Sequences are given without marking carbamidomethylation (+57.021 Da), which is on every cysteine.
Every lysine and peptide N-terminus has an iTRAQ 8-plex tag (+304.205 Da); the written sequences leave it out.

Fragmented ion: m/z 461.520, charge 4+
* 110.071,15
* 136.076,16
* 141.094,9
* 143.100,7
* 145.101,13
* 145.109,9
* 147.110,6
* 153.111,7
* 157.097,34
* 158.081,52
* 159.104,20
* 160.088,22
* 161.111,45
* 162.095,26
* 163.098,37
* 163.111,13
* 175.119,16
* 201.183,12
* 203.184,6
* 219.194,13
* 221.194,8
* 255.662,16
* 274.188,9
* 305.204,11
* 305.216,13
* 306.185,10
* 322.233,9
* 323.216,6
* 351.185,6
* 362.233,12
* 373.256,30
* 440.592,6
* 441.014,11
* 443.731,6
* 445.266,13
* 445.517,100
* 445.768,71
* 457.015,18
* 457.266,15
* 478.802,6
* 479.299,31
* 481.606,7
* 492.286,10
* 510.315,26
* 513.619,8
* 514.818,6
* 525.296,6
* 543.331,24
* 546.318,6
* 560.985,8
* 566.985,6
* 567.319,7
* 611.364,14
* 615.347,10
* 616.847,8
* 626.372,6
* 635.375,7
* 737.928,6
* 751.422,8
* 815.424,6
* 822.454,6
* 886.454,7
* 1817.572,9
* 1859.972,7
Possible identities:
- GYKAGM[Oxidation]THVVR - 99%
Formula: C67[13C]14H135N23[15N]2O21S
Intensity explained: 49%
Cleavages seen: 10 of 10
Measured neutral mass: 1842.051 Da
Fragment ions:
imm(H)	110.071
imm(Y)	136.076
y1	175.119
y4^2	255.662
y2	274.188
intact tag	305.216
y5^2	306.185
b1	362.233
y3	373.256
y8^2	443.731
p-CH4SO^4	445.517
p-CH4SO^4 isotope	445.768
p-H2O^4	457.015
p-NH3^4	457.266
b3^2	479.299
y4	510.315
b4^2	514.818
b2	525.296
b5^2	543.331
y5	611.364
b6^2	616.847
y7-CH4SO	751.422
y7	815.424
y8-CH4SO	822.454
y8	886.454

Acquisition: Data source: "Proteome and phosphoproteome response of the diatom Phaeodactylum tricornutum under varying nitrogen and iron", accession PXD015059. Organism: Phaeodactylum tricornutum. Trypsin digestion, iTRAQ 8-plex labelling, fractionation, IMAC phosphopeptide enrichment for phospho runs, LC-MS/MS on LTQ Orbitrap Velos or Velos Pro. Conditions of this sample: material: cells; fraction: fraction 4. The instrument used was LTQ Orbitrap Velos.